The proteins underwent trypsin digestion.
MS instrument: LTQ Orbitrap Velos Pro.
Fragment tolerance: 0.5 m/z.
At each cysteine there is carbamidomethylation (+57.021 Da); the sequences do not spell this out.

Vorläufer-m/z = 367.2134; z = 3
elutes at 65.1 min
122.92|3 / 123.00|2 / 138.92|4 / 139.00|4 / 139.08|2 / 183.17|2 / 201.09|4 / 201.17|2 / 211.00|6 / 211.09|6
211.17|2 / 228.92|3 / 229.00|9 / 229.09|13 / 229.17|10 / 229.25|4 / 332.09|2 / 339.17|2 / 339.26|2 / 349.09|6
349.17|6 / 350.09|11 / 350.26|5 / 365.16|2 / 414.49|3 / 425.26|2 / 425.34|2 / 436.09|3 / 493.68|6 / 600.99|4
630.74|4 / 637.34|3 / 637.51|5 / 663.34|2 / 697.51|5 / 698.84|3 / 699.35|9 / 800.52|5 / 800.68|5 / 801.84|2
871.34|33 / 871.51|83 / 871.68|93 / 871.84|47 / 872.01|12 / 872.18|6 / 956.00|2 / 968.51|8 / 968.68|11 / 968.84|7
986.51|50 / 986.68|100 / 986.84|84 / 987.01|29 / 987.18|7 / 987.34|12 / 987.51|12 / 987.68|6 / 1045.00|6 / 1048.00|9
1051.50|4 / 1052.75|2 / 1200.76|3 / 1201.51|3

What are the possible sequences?
IDAYVIHLR
Confidence in the match: 85%
Could also be: something else (15%)

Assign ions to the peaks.
425.34 = y3+, 637.51 = y5+, 800.68 = y6+, 871.68 = y7+, 986.68 = y8+, 229.09 = b2+, 968.68 = y8-H2O+, 211.17 = b2-H2O+, 201.17 = a2+, 801.84 = y6+ isotope